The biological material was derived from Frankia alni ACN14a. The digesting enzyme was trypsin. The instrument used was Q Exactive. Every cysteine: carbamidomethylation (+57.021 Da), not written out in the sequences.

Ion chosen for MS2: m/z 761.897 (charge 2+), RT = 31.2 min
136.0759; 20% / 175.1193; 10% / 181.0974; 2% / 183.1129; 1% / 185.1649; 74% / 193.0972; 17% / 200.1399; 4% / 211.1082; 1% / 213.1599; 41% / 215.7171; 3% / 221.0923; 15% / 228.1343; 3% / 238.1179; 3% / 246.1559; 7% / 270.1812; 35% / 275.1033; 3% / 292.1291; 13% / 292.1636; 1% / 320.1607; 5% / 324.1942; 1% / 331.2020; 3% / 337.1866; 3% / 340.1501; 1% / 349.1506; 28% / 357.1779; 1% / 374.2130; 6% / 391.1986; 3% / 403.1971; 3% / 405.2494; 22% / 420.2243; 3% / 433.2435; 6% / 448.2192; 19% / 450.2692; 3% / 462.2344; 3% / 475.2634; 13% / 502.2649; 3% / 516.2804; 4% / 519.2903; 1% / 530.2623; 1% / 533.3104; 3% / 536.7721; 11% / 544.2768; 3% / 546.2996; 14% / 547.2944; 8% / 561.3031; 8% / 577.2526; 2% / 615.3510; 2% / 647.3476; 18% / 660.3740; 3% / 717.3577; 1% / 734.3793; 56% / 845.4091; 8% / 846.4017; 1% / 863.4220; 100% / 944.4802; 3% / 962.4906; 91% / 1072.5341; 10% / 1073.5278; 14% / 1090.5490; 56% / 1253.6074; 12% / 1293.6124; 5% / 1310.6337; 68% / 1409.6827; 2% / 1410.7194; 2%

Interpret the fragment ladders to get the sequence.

For precursor m/z 761.897 and charge 2+: neutral mass 1521.779 Da.

Here is the y series, read from the C-terminus and starting from water plus a proton (19.018):
y1 175.1193: +156.1015 = R
y2 246.1559: +71.0366 = A
y3 374.2130: +128.0571 = Q
y4 475.2634: +101.0504 = T
y5 546.2996: +71.0362 = A
y6 647.3476: +101.0480 = T
y7 734.3793: +87.0317 = S
y8 863.4220: +129.0427 = E
y9 962.4906: +99.0686 = V
y10 1090.5490: +128.0584 = Q
y11 1253.6074: +163.0584 = Y
y12 1310.6337: +57.0263 = G
MH+ minus the last y ion: 212.15 = perhaps L/I + V (order unknown)

b-ion ladder, read starting at the N-terminus, from a single proton (1.007):
b2 213.1599: +212.1526 = perhaps L/I + V (order unknown)
b3 270.1812: +57.0213 = G
b4 433.2435: +163.0623 = Y
b5 561.3031: +128.0596 = Q
b6 660.3740: +99.0709 = V

Reading, N- to C-terminus: (212.1526 Da)GYQVESTATQAR (unresolved stretches are given as masses).

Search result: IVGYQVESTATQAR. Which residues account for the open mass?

The gap of 212.1526 is IV, calculated 212.152.
The whole peptide comes to 1521.779 Da, against 1521.779 measured.

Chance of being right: 99%
Explained peaks:
- 136.0759: imm Y
- 175.1193: y1
- 185.1649: a2
- 193.0972: int GY-CO
- 200.1399: int QV-CO
- 213.1599: b2
- 221.0923: int GY
- 228.1343: int QV
- 246.1559: y2
- 270.1812: b3
- 292.1291: int YQ
- 320.1607: int VGY
- 349.1506: int GYQ
- 357.1779: int QVE
- 374.2130: y3
- 391.1986: int YQV
- 405.2494: a4
- 433.2435: b4
- 448.2192: int VGYQ
- 475.2634: y4
- 533.3104: a5
- 536.7721: y10-H2O^2+
- 544.2768: b5-NH3
- 546.2996: y5
- 561.3031: b5
- 647.3476: y6
- 660.3740: b6
- 717.3577: y7-NH3
- 734.3793: y7
- 845.4091: y8-H2O
- 846.4017: y8-NH3
- 863.4220: y8
- 944.4802: y9-H2O
- 962.4906: y9
- 1072.5341: y10-H2O
- 1073.5278: y10-NH3
- 1090.5490: y10
- 1253.6074: y11
- 1293.6124: y12-NH3
- 1310.6337: y12